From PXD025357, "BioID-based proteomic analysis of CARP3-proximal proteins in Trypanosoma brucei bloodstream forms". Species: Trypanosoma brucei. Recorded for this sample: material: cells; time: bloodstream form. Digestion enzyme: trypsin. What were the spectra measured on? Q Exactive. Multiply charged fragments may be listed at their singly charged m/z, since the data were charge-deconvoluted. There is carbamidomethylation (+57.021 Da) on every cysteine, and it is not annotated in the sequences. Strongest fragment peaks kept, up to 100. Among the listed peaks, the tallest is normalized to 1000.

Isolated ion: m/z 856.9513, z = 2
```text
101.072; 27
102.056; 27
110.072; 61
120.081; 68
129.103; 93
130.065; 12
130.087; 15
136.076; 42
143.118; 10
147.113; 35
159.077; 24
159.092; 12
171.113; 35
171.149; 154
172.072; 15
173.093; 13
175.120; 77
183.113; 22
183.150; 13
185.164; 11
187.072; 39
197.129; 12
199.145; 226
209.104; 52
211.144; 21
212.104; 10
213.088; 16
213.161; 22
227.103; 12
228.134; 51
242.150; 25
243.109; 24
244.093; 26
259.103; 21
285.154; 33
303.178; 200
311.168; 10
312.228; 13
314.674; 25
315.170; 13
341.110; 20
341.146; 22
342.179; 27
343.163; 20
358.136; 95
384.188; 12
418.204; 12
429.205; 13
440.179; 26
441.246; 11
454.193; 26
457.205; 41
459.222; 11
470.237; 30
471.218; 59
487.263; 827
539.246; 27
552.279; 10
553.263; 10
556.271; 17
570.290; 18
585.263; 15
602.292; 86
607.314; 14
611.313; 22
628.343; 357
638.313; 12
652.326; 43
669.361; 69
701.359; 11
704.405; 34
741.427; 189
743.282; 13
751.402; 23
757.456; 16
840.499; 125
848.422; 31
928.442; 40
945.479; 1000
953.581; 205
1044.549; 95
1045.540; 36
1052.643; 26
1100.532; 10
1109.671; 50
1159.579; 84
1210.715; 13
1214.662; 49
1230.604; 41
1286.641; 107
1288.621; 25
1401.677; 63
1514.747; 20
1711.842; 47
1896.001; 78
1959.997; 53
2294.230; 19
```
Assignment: VVINGADVPFVDPNTR (prob. 99%)
Chemical formula: C76H121N21O24
Calculated mass: 1711.8893 Da
Explained intensity: 56%
Bond coverage: 11 of 15
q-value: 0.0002
Protein's organism: Trypanosoma brucei
Measured neutral mass: 1711.888 Da
Order not shown by the fragments: N4-G5, P13-T15
Interpreted peaks:
| m/z | ion |
|---|---|
| 120.08 | imm F |
| 159.08 | AD-CO internal |
| 171.15 | a(2)+ |
| 172.07 | NG internal |
| 175.12 | y(1)+ |
| 185.16 | VI-CO internal |
| 187.07 | AD internal |
| 197.13 | VP internal |
| 199.15 | b(2)+ |
| 212.10 | PN internal |
| 213.09 | DP internal |
| 213.16 | VI internal |
| 228.13 | IN internal |
| 243.11 | NGA internal |
| 244.09 | GAD internal |
| 285.15 | ING internal |
| 312.23 | b(3)+ |
| 343.16 | GADV internal |
| 358.14 | NGAD internal |
| 459.22 | DVPF internal |
| 470.24 | y(4)-NH3+ |
| 487.26 | y(4)+ |
| 585.26 | y(5)-NH3+ |
| 602.29 | y(5)+ |
| 652.33 | b(7)-NH3+ |
| 669.36 | b(7)+ |
| 701.36 | y(6)+ |
| 751.40 | b(8)-NH3+ |
| 848.42 | y(7)+ |
| 945.48 | y(8)+ |
| 1044.55 | y(9)+ |
| 1159.58 | y(10)+ |
| 1230.60 | y(11)+ |
| 1401.68 | y(13)+ |
| 1514.75 | y(14)+ |